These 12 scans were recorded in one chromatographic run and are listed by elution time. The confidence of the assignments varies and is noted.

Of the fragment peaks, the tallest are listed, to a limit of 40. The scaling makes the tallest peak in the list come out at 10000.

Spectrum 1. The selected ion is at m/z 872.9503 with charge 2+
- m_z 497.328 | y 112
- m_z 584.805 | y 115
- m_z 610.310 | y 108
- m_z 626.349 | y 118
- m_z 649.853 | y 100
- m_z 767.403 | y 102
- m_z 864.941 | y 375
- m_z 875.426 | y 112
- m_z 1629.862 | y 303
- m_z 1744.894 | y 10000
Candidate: DVTPIPHN[Deamidated]GC[Carbamidomethyl]RPPKR
P(correct): 0.85
PTMs: deamidation on N8 and carbamidomethylation on C10; Calculated mass: 1743.8839 Da; Precursor mass error: +1.2 ppm; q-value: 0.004; Protein match: Small ribosomal subunit protein uS11 (rpsK, B8H4F7); Location: 112-126
Interpreted peaks: 497.328: y4; 610.310: y10²⁺; 875.426: b8; 1629.862: y14; 1744.894: precursor

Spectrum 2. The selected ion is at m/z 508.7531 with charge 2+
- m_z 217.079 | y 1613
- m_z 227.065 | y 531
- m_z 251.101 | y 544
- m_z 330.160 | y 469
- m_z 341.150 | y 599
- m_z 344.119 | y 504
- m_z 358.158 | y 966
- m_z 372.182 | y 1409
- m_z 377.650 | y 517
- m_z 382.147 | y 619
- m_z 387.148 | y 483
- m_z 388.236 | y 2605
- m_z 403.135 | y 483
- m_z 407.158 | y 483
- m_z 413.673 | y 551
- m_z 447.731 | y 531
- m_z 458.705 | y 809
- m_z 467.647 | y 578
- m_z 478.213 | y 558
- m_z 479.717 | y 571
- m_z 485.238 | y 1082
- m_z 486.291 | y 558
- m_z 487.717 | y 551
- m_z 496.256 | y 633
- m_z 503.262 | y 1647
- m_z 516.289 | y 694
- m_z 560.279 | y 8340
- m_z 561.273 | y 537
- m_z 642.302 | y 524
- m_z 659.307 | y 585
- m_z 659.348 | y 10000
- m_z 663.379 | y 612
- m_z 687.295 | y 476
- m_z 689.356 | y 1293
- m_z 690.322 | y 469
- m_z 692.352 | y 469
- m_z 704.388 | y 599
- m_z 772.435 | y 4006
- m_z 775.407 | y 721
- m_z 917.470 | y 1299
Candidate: DEIVGN[Deamidated]NVR
P(correct): 0.95
PTMs: deamidation on N6; Calculated mass: 1015.4934 Da; Precursor mass error: -1.8 ppm; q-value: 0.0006; Protein match: Protein RecA (recA, B8H3I7); Location: 246-254
Interpreted peaks: 217.079: a2; 227.065: b2-H2O; 330.160: a3; 358.158: b3; 388.236: y3; 503.262: y4; 560.279: y5; 659.348: y6; 772.435: y7

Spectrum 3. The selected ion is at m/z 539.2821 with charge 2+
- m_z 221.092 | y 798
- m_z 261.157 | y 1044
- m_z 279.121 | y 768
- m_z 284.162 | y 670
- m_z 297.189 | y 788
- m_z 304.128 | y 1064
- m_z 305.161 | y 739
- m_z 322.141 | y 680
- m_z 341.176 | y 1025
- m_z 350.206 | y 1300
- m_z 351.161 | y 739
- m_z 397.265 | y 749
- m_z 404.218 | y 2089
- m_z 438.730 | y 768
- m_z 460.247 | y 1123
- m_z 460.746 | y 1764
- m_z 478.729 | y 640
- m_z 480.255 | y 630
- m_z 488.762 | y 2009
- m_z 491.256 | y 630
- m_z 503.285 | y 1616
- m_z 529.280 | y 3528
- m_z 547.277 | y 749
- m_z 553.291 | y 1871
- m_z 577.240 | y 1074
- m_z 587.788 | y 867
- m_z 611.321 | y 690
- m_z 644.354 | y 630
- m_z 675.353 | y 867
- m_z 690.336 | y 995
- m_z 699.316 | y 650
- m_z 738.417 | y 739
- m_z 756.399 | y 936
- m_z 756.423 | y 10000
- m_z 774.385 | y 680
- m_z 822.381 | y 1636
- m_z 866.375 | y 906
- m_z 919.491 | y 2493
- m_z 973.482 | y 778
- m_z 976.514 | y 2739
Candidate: TGYGT[Dehydrated]LVAEGK
P(correct): 0.85
PTMs: dehydration on T5; Calculated mass: 1076.5502 Da; Precursor mass error: -0.5 ppm; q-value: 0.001; Protein match: Succinyl-CoA:3-ketoacid-coenzyme A transferase subunit A (CCNA_00206, A0A0H3C5D7); Location: 123-133
Interpreted peaks: 221.092: internal-GY; 304.128: b3-H2O; 322.141: b3; 350.206: y7²⁺; 404.218: y4; 460.247: y9²⁺; 480.255: y10-NH3²⁺; 488.762: y10²⁺; 503.285: y5; 738.417: y8-H2O; 756.423: y8; 919.491: y9; 976.514: y10

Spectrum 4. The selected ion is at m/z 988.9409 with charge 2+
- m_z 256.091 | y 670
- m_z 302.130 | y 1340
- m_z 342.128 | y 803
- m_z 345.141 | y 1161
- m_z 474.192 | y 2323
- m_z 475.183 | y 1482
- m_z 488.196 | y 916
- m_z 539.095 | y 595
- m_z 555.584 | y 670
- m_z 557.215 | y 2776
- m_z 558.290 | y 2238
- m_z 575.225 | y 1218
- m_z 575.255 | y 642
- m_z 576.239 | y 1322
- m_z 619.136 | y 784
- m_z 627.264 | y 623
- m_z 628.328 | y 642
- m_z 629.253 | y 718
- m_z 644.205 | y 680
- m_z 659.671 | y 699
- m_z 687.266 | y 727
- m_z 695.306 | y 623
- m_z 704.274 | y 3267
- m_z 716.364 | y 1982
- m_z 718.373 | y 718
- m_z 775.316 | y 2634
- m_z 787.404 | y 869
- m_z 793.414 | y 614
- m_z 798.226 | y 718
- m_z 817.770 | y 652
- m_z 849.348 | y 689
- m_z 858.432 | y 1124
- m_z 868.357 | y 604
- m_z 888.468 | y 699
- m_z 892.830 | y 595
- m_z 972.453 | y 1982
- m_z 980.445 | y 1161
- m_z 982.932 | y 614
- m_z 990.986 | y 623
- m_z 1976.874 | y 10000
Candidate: ASDAETEATQN[Deamidated]AAGTTFYK
P(correct): 0.65
Alternatives: ASDAETEATQ[Deamidated]NAAGTTFYK 0.25; ASDAETEATQNAAGTTFYK as its M+1 isotope 0.05
Protein match: TonB-dependent outer membrane receptor (CCNA_01155, A0A0H3C8S1); Location: 888-906
Interpreted peaks for the first candidate: 256.091: b3-H2O; 345.141: b4; 474.192: b5; 557.215: b6-H2O; 558.290: y4; 575.225: b6; 704.274: b7; 716.364: y6; 775.316: b8; 787.404: y7; 858.432: y8; 980.445: precursor-NH3²⁺; 1976.874: precursor

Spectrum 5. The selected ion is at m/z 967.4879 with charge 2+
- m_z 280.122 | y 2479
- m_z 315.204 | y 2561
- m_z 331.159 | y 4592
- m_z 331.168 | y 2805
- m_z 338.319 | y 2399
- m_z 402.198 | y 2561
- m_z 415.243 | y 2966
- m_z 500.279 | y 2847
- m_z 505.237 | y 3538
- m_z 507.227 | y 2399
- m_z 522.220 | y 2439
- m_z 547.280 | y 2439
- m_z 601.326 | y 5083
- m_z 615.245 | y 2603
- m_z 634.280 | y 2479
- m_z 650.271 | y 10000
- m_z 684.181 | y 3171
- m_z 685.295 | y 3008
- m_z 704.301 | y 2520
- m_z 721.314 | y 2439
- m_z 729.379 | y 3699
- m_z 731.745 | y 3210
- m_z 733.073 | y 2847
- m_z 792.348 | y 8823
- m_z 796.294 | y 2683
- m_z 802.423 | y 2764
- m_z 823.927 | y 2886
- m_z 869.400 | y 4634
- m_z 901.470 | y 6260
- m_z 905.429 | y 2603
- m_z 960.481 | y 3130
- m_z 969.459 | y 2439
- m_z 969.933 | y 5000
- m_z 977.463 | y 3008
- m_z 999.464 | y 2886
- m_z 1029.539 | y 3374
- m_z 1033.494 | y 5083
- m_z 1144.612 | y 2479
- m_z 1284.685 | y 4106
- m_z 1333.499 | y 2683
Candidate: ASQ[Deamidated]AYQAALQTAQTQGPAK
P(correct): 0.95
PTMs: deamidation on Q3; Calculated mass: 1932.9541 Da; Precursor mass error: +3.7 ppm; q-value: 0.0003; Protein match: Conserved hypothetical membrane protein (CCNA_01724, A0A0H3C8N5); Location: 56-74
Interpreted peaks: 315.204: y3; 402.198: internal-TAQT; 500.279: y5; 522.220: b5; 601.326: y6; 650.271: b6; 704.301: b7-NH3; 721.314: b7; 729.379: y7; 792.348: b8; 823.927: y16²⁺; 901.470: y9; 905.429: b9; 1029.539: y10; 1033.494: b10; 1284.685: y13

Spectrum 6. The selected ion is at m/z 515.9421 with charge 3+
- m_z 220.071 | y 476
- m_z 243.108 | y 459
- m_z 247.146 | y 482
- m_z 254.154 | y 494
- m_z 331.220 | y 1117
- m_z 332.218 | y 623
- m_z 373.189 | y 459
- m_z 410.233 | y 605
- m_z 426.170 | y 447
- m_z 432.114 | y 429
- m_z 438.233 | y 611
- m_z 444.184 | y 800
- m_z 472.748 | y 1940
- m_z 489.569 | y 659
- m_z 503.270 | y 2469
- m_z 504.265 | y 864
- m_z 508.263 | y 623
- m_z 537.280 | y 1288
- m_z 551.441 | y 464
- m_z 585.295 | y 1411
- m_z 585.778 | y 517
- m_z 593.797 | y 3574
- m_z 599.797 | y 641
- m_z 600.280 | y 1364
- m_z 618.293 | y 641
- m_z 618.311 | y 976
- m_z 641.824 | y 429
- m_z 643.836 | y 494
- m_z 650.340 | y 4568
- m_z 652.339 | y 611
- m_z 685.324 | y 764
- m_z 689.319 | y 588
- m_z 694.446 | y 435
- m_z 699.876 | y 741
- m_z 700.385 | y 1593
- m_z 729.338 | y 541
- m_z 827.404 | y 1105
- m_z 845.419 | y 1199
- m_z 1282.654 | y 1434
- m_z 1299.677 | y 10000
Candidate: FVLNGAVVQN[Deamidated]GDRR
P(correct): 0.95
PTMs: deamidation on N10; Calculated mass: 1544.8059 Da; Precursor mass error: -0.9 ppm; Protein match: Probable flagellum biosynthesis repressor protein FlbT (flbT, B8H5S2); Location: 13-26
Interpreted peaks: 243.108: internal-NGA; 247.146: b2; 331.220: y2; 444.184: internal-N[Deamidated]GDR; 472.748: y8²⁺; 503.270: y4; 508.263: y9²⁺; 585.295: b6-NH3; 593.797: y11²⁺; 600.280: y5-H2O; 618.293: y5; 641.824: y12-NH3²⁺; 650.340: y12²⁺; 699.876: y13²⁺; 729.338: y6-NH3; 827.404: y7-H2O; 845.419: y7; 1282.654: y12-NH3; 1299.677: y12

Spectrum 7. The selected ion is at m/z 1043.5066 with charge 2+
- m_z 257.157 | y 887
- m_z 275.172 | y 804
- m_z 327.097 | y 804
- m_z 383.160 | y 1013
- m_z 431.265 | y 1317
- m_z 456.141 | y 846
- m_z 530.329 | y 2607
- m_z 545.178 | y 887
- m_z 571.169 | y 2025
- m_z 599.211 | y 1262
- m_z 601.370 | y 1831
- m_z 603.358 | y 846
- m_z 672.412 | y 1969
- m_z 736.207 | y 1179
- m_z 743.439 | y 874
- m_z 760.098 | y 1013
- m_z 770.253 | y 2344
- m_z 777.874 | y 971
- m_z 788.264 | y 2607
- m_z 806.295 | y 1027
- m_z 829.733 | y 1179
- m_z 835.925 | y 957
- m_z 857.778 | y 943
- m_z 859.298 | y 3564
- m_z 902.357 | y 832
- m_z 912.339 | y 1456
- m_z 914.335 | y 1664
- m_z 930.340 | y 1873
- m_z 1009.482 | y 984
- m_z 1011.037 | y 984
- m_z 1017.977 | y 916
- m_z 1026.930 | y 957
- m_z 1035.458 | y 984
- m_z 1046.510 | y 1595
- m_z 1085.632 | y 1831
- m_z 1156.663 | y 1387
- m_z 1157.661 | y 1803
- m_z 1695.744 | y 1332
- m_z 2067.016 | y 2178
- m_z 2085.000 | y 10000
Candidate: Q[Deamidated]DNDDAQAAALQTAAAVGVQK
P(correct): 0.55
Alternatives: QDNDDAQ[Deamidated]AAALQTAAAVGVQK 0.25; QDN[Deamidated]DDAQAAALQTAAAVGVQK 0.15
Protein match: Periplasmic multidrug efflux lipoprotein (CCNA_00851, A0A0H3C5Q7); Location: 143-163
Interpreted peaks for the first candidate: 275.172: y2; 431.265: y4; 456.141: b4-H2O; 530.329: y5; 571.169: b5-H2O; 601.370: y6; 672.412: y7; 743.439: y8; 770.253: b7-H2O; 788.264: b7; 859.298: b8; 912.339: b9-H2O; 930.340: b9; 1085.632: y11; 1156.663: y12; 1157.661: y12 13C; 1695.744: b18-NH3

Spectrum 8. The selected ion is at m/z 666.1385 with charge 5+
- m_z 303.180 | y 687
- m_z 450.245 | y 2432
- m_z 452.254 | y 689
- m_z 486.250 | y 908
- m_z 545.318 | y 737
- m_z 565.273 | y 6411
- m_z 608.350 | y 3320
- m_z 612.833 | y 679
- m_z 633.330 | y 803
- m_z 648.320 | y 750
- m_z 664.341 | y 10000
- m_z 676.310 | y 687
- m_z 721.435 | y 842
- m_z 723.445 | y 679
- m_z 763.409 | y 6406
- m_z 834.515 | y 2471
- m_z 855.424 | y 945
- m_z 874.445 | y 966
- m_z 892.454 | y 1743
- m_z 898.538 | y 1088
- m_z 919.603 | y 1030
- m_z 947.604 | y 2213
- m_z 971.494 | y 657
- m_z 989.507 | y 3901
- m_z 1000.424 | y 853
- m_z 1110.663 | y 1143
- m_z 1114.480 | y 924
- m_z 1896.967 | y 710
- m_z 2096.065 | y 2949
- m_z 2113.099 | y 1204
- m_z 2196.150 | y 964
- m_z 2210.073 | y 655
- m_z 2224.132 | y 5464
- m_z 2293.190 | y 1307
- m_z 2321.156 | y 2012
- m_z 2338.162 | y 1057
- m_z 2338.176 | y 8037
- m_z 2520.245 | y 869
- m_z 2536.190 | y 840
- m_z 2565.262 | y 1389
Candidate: KQLTHLLIYNN[Deamidated]GEHPHQAQNPEVVDFAGR
P(correct): 0.75
Alternatives: KQLTHLLIYN[Deamidated]NGEHPHQAQNPEVVDFAGR 0.15; KQLTHLLIYNNGEHPHQ[Deamidated]AQNPEVVDFAGR 0.05
Protein match: Large ribosomal subunit protein uL13 (rplM, A0A0H3C7X8); Location: 121-149
Interpreted peaks for the first candidate: 303.180: y3; 450.245: y4; 486.250: y9-H2O²⁺; 565.273: y5; 608.350: b5; 664.341: y6; 676.310: internal-PHQAQN; 721.435: b6; 763.409: y7; 834.515: b7; 855.424: b22³⁺; 874.445: y8-H2O; 892.454: y8; 919.603: a8; 947.604: b8; 971.494: y9-H2O; 989.507: y9; 1110.663: b9; 1896.967: b16; 2096.065: b18; 2224.132: b19; 2321.156: b20-NH3; 2338.162: b20

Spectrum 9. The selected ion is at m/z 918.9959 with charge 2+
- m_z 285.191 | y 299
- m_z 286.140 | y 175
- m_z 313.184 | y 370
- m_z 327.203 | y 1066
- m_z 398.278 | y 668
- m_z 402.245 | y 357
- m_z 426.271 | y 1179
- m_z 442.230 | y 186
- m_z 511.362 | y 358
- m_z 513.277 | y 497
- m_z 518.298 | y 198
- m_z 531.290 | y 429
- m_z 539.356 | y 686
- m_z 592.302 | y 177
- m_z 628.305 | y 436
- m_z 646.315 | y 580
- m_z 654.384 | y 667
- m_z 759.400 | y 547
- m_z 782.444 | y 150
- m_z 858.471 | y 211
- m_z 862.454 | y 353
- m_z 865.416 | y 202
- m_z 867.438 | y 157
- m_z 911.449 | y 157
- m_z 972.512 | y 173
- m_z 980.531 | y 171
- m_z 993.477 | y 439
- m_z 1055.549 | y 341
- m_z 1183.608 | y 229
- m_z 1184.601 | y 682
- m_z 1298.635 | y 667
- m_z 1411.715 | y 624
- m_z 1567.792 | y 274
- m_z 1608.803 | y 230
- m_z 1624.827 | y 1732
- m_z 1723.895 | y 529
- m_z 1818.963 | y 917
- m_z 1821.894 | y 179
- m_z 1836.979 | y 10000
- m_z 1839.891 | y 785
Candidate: IVGGVLDQT[Dehydrated]NVLDEAGVR
P(correct): 0.90
PTMs: dehydration on T9; Calculated mass: 1835.9741 Da; Precursor mass error: +1.7 ppm; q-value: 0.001; Protein match: Large ribosomal subunit protein uL10 (rplJ, B8GZW1); Location: 105-122
Interpreted peaks: 327.203: b4; 398.278: a5; 402.245: y4; 426.271: b5; 442.230: internal-NVLD; 511.362: a6; 513.277: y5-H2O; 531.290: y5; 539.356: b6; 592.302: y11²⁺; 628.305: y6-H2O; 646.315: y6; 654.384: b7; 759.400: y7; 782.444: b8; 858.471: y8; 862.454: y17²⁺; 972.512: y9; 1055.549: y10; 1183.608: y11; 1298.635: y12; 1411.715: y13; 1567.792: y15; 1624.827: y16; 1723.895: y17; 1836.979: precursor

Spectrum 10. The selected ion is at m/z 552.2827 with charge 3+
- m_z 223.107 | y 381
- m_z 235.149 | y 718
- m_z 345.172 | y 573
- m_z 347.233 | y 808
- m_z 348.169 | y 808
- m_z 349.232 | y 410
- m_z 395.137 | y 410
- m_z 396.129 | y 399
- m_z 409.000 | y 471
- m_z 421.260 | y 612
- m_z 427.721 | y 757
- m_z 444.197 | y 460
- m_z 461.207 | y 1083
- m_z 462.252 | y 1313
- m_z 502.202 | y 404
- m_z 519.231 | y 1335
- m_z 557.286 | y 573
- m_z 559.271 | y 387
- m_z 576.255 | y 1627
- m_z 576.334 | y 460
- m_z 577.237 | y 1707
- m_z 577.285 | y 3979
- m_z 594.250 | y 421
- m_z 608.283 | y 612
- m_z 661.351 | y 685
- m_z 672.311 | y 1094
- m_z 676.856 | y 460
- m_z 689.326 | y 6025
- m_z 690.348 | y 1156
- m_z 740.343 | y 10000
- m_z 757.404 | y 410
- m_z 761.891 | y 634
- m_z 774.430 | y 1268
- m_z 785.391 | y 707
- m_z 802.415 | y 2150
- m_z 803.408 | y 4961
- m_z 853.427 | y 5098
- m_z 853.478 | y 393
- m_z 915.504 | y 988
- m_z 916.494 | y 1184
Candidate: D[Dehydrated]NGLHGLIIYDDLSK
P(correct): 0.80
Interpreted peaks: 345.172: b7²⁺; 347.233: y3; 462.252: y4; 502.202: b5-NH3; 519.231: b5; 559.271: y5-H2O; 576.255: b6; 577.285: y5; 672.311: b7-NH3; 689.326: b7; 740.343: y6; 774.430: a8; 785.391: b8-NH3; 802.415: b8; 853.427: y7; 915.504: b9

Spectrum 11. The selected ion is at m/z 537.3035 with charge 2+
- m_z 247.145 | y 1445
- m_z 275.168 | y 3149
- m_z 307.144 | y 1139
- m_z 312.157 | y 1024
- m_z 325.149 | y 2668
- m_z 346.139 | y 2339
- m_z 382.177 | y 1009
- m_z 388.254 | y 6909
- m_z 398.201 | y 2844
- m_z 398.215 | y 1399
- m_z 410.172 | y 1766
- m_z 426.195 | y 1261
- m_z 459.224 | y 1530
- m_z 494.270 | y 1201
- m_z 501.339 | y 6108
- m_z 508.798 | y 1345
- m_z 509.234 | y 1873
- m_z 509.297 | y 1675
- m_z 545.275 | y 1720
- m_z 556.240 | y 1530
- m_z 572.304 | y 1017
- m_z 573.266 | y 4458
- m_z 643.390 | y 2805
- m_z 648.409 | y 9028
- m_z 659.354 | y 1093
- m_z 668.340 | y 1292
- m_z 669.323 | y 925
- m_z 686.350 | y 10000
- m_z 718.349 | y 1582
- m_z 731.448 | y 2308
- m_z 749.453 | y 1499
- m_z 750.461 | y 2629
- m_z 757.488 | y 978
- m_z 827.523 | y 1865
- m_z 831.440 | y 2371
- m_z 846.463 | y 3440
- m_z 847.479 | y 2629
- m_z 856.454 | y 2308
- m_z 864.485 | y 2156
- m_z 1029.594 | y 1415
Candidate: GGLD[Dehydrated]TFLLGAK
P(correct): 0.65
Alternatives: GGLDT[Dehydrated]FLLGAK 0.05
Interpreted peaks for the first candidate: 275.168: y3; 312.157: internal-LD[Dehydrated]T; 325.149: b4; 346.139: internal-D[Dehydrated]TF; 388.254: y4; 398.201: a5; 426.195: b5; 459.224: internal-LD[Dehydrated]TF; 501.339: y5; 573.266: b6; 648.409: y6; 668.340: b7-H2O; 686.350: b7; 731.448: y7-H2O; 749.453: y7; 846.463: y8; 856.454: b9

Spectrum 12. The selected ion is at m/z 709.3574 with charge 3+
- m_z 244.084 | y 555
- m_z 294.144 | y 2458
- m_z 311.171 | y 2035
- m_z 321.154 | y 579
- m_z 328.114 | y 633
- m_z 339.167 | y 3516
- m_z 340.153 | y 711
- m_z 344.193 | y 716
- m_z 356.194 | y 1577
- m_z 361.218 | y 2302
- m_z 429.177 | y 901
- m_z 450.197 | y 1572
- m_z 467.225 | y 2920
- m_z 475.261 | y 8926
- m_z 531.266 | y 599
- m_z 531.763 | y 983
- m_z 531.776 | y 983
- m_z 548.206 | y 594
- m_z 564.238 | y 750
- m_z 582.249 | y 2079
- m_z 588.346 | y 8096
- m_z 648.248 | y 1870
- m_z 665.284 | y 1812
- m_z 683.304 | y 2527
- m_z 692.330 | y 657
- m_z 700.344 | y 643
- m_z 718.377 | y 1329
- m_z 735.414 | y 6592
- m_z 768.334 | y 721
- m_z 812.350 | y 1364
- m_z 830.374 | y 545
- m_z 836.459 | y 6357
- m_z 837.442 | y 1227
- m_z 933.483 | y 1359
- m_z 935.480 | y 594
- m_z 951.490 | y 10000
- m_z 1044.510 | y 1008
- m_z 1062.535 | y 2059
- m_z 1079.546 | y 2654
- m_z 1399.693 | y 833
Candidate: M[Oxidation]SAEKKQNLQDTFLNSVR as its M+1 isotope
P(correct): 0.60
Alternatives: M[Oxidation]SAEKKQN[Deamidated]LQDTFLNSVR 0.15; M[Oxidation]SAEKKQ[Deamidated]NLQDTFLNSVR 0.10
Protein match: RNA-binding protein Hfq (hfq, B8GW92); Location: 1-18
Interpreted peaks for the first candidate: 344.193: y3-NH3; 356.194: internal-QNL; 361.218: y3; 467.225: b8²⁺; 475.261: y4; 531.266: y9-H2O²⁺; 531.763: y9-NH3²⁺; 588.346: y5; 735.414: y6; 836.459: y7; 837.442: y14-NH3²⁺; 933.483: y8-H2O; 951.490: y8; 1079.546: y9

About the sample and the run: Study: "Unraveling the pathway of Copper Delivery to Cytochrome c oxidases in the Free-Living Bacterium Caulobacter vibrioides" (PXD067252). The sample under study is from Caulobacter vibrioides NA1000. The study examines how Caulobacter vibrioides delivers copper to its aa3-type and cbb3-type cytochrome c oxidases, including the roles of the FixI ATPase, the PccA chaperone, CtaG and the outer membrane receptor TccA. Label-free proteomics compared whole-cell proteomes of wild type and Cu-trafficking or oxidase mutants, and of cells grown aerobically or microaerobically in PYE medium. Experimental condition: strain: NA1000; material: whole cells. Digestion of the proteins employed trypsin. The experiment used timsTOF Pro as its mass spectrometer.